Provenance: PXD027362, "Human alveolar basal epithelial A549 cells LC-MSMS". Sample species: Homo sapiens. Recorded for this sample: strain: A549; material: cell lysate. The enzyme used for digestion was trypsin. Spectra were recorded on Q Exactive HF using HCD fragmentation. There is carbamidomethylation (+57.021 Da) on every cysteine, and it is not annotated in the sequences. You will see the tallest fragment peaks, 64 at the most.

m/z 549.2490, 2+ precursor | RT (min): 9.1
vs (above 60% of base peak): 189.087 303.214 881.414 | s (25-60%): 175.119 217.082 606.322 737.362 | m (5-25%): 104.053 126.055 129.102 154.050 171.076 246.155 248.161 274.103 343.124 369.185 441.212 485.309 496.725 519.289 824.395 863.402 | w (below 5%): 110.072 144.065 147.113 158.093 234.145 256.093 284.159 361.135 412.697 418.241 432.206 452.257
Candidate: SEGSMSTDKR
Assignment confidence: 0.99
Runners-up: none
Modified residues: none
Calculated monoisotopic mass: 1096.4819 Da
Mass error: +1.4 ppm
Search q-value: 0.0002
From protein: SAFB-like transcription modulator (SLTM, Q9NWH9)
Neutral mass: 1096.483 Da
Identified fragments: imm. M at 104.05, y1-NH3 at 158.09, y1 at 175.12, a2 at 189.09, b2 at 217.08, b3-H2O at 256.09, b3 at 274.10, y2 at 303.21, b4-H2O at 343.12, b4 at 361.14, y6^2 at 369.19, y7^2 at 412.70, y3 at 418.24, y8-H2O^2 at 432.21, y8^2 at 441.21, y9-H2O^2 at 496.73, y4 at 519.29, y5 at 606.32, y6 at 737.36, y7 at 824.40, y8-H2O at 863.40, y8 at 881.41